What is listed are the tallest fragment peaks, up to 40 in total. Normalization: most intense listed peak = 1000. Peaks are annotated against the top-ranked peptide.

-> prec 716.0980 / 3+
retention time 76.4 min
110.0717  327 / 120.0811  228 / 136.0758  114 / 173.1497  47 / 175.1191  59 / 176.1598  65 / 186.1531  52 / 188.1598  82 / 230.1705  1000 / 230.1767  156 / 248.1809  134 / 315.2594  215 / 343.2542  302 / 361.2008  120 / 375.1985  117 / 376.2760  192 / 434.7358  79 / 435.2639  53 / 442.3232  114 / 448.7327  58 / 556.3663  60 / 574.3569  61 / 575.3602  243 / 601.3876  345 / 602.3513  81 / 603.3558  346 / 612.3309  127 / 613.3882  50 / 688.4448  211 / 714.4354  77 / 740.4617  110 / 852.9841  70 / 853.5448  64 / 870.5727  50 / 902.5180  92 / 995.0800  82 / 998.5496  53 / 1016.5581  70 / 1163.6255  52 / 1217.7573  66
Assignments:
376.2760,y1 +K[TMT6plex]
601.3876,y3 +PQ
870.5727,y5 +IR
1217.7573,y8 +SFI
852.9841,y13++
902.5180,y14++ +V
343.2542,b1 +[TMT6plex]-L
442.3232,b2 +V
556.3663,b3 +N
613.3882,b4 +G
714.4354,b5 +T
1016.5581,b8 +SQS
1163.6255,b9 +F
740.4617,y4-NH3
853.5448,y5-NH3
998.5496,b8-H2O
315.2594,a1
120.0811,imm. F
230.1705,tag ion
Proposed sequence: [TMT6plex]-LVNGTSQSFIIRPQK[TMT6plex]
Conf.: confident
Calculated monoisotopic mass: 2145.2676 Da
Mass error: +2.1 ppm
Explained intensity: 55%
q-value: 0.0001
From protein: Focal adhesion kinase 1 (PTK2, Q05397)
Protein positions: 350-364
Precursor neutral mass: 2145.272 Da
Order taken from the database: S6-Q7, I11-R12, P13-Q14

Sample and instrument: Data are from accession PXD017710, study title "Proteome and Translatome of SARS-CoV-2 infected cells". The origin of the sample is Homo sapiens. Digested with trypsin. Instrument used: Q Exactive HF. Fragmentation used: HCD.